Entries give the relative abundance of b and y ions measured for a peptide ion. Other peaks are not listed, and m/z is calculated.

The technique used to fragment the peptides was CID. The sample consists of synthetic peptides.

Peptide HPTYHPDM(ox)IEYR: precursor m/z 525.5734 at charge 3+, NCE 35
-----
235.12; 9% = b2
318.65; 2% = b5 2+
338.18; 29% = y2
424.69; 8% = b7 2+
467.22; 3% = y3
470.22; 77% = y7 2+
498.21; 31% = b8 2+
499.23; 5% = b4
538.75; 3% = y8 2+
554.75; 2% = b9 2+
580.31; 4% = y4
619.27; 27% = b10 2+
620.28; 4% = y9 2+
636.29; 19% = b5
670.80; 8% = y10 2+
719.33; 100% = y11 2+
727.34; 8% = y5
842.37; 2% = y6
939.42; 9% = y7
-----

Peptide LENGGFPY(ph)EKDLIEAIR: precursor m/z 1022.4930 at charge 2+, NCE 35
-----
359.24; 6% = y3
471.22; 1% = b5
488.28; 12% = y4
601.37; 13% = y5
618.29; 3% = b6
713.85; 22% = y11 2+
714.45; 25% = y6
715.34; 3% = b7
778.86; 1% = b13 2+
787.39; 13% = y12 2+
815.90; 6% = y13 2+
829.48; 14% = y7
843.38; 2% = b14 2+
844.41; 18% = y14 2+
901.43; 28% = y15 2+
935.44; 2% = b16 2+
957.57; 13% = y8
958.37; 8% = b8
965.95; 3% = y16 2+
1086.62; 9% = y9
1087.41; 3% = b9
1215.51; 3% = b10
1329.65; 7% = y10
1330.54; 11% = b11
1426.70; 100% = y11
1443.62; 4% = b12
1556.70; 6% = b13
1573.77; 4% = y12
1630.79; 1% = y13
1685.75; 5% = b14
1687.81; 1% = y14
1756.78; 2% = b15
1869.87; 5% = b16
-----

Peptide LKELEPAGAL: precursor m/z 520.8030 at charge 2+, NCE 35
-----
203.14; 2% = y2
242.19; 5% = b2
260.16; 2% = y3
371.23; 3% = b3
428.25; 100% = y5
455.26; 28% = b9 2+
484.31; 25% = b4
557.29; 20% = y6
613.36; 92% = b5
670.38; 2% = y7
781.45; 9% = b7
799.42; 10% = y8
838.47; 5% = b8
909.50; 18% = b9
-----

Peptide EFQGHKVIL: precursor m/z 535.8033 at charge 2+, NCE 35
-----
245.19; 22% = y2
277.12; 3% = b2
300.13; 2% = b5 2+
397.75; 9% = y7 2+
405.18; 26% = b3
413.71; 9% = b7 2+
462.20; 33% = b4
470.26; 100% = b8 2+
471.28; 12% = y8 2+
472.35; 14% = y4
599.26; 6% = b5
609.41; 6% = y5
666.43; 19% = y6
727.35; 7% = b6
794.49; 5% = y7
826.42; 26% = b7
939.50; 4% = b8
-----

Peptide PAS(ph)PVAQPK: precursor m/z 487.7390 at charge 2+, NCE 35
-----
147.11; 1% = y1
169.10; 9% = b2
244.17; 22% = y2
320.19; 10% = y6 2+
336.10; 59% = b3
372.22; 6% = y3
403.69; 1% = y7 2+
433.15; 2% = b4
439.21; 100% = y8 2+
443.26; 21% = y4
532.22; 5% = b5
542.33; 9% = y5
603.25; 4% = b6
639.38; 98% = y6
731.31; 7% = b7
806.38; 10% = y7
877.42; 4% = y8
-----

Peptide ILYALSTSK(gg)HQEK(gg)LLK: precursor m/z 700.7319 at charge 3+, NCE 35
-----
227.18; 7% = b2
373.28; 1% = y3
390.24; 6% = b3
436.76; 1% = y6 2+
461.28; 6% = b4
505.29; 4% = y7 2+
546.31; 3% = b9 2+
574.36; 7% = b5
614.84; 7% = b10 2+
615.42; 3% = y4
626.36; 25% = y8 2+
661.39; 3% = b6
669.88; 13% = y9 2+
678.87; 9% = b11 2+
720.40; 9% = y10 2+
743.39; 1% = b12 2+
744.46; 2% = y5
763.92; 42% = y11 2+
820.46; 41% = y12 2+
849.47; 1% = b8
855.98; 48% = y13 2+
864.46; 7% = b13 2+
872.52; 2% = y6
921.00; 1% = b14 2+
937.51; 100% = y14 2+
977.54; 5% = b15 2+
994.05; 14% = y15 2+
1009.58; 2% = y7
-----

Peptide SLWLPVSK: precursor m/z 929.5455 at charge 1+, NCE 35
-----
333.21; 1% = y3
387.20; 16% = b3
430.27; 100% = y4
500.29; 18% = b4
543.35; 15% = y5
597.34; 5% = b5
696.41; 7% = b6
729.43; 13% = y6
783.44; 7% = b7
-----

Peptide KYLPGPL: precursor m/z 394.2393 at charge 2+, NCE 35
-----
132.10; 1% = y1
229.15; 16% = y2
286.18; 2% = y3
292.17; 3% = b2
328.69; 13% = b6 2+
383.23; 100% = y4
405.25; 83% = b3
496.31; 4% = y5
502.30; 2% = b4
559.32; 8% = b5
-----

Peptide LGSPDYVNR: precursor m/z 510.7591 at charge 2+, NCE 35
-----
171.11; 8% = b2
175.12; 2% = y1
258.14; 27% = b3
289.16; 12% = y2
382.19; 95% = y6 2+
388.23; 20% = y3
425.71; 100% = y7 2+
470.22; 5% = b5
551.29; 40% = y4
633.29; 5% = b6
666.32; 12% = y5
732.36; 5% = b7
763.37; 90% = y6
850.41; 15% = y7
907.43; 12% = y8
-----

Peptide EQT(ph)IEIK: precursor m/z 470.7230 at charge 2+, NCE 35
-----
147.11; 15% = y1
258.11; 2% = b2
260.20; 41% = y2
389.24; 100% = y3
439.12; 3% = b3
502.32; 7% = y4
552.21; 2% = b4
681.25; 7% = b5
683.34; 12% = y5
794.33; 2% = b6
-----